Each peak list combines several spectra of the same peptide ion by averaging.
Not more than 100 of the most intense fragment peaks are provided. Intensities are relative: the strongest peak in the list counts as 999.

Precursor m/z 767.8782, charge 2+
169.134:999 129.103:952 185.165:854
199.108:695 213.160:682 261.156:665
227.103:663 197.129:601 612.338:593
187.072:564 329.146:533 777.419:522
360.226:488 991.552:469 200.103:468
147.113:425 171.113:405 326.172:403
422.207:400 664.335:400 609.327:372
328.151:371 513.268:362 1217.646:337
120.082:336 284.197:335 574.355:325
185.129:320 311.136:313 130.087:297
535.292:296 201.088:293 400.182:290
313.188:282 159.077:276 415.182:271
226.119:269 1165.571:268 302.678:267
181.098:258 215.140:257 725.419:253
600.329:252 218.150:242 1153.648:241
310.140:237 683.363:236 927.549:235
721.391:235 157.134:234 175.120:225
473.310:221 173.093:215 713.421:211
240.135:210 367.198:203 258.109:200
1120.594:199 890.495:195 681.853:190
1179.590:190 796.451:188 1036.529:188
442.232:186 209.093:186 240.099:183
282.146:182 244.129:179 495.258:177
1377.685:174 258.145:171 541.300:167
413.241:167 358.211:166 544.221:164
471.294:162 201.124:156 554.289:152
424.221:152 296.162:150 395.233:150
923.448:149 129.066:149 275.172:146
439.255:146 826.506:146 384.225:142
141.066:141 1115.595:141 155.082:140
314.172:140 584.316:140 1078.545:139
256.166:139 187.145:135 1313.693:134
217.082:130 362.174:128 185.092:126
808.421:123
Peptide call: GEMPETLLEIM(+15.99)QK, probability 0.99
Molecular formula: C65H111N15O23S2; Calculated monoisotopic mass: 1533.7419 Da
Identified fragments:
129.10 → y1-H2O
187.07 → b2
777.42 → y6
991.55 → y8
147.11 → y1
422.21 → y3
664.34 → y5
609.33 → y10^2
1217.65 → y10
130.09 → y1-NH3
535.29 → y4
159.08 → a2
600.33 → y5-CH4SO
1153.65 → y10-CH4SO
927.55 → y8-CH4SO
713.42 → y6-CH4SO
1120.59 → y9
890.50 → y7
258.15 → y2-NH3
358.21 → y3-CH4SO
471.29 → y4-CH4SO
275.17 → y2
826.51 → y7-CH4SO

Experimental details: Origin (species): Escherichia coli. These are HCD spectra.